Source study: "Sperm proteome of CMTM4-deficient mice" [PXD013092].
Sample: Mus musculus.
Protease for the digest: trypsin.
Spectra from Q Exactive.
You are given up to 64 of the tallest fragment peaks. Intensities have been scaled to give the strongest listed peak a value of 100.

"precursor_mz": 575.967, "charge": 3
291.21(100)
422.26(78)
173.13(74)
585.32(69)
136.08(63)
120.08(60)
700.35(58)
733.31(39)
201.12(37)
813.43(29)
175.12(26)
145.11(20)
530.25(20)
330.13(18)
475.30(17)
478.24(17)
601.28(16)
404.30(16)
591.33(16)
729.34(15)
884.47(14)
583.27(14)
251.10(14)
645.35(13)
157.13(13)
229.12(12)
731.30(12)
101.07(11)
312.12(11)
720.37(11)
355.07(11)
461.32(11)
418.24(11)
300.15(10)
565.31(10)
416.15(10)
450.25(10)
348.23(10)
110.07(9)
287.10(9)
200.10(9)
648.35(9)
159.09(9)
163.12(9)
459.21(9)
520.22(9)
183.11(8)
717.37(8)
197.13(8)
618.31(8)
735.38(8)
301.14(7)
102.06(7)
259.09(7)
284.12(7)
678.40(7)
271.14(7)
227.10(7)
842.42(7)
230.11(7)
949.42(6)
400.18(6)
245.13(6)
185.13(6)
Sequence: TVEEAAQLALDYMK[iTRAQ4plex]
Assignment confidence: secure, 99%
PTMs: an iTRAQ 4-plex tag on K14
Formula: C73[13C]3H124N17[15N]O25S
Monoisotopic mass: 1724.8777 Da
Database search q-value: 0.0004
From protein: Isoaspartyl peptidase/L-asparaginase (Asrgl1, Q8C0M9)
Residues: 260-273
Observed mass: 1724.879 Da
Stretches of unproven order: T1-V2
Marked peaks:
291.21  y1+ +K[iTRAQ4plex]
422.26  y2+ +M
585.32  y3+ +Y
700.35  y4+ +D
813.43  y5+ +L
884.47  y6+ +A
201.12  b2+ +TV
459.21  b4+ +EE
530.25  b5+ +A
601.28  b6+ +A
729.34  b7+ +Q
842.42  b8+ +L
183.11  b2-H2O+
583.27  b6-H2O+
173.13  a2+
157.13  int(LA-CO)
185.13  int(LA)
200.10  int(AQ)
229.12  int(VE)
259.09  int(EE)
271.14  int(AAQ)
300.15  int(ALD)
312.12  int(EEA-H2O)
330.13  int(EEA)
400.18  int(EAAQ)
101.07  imm Q
102.06  imm E
136.08  imm Y
145.11  tag ion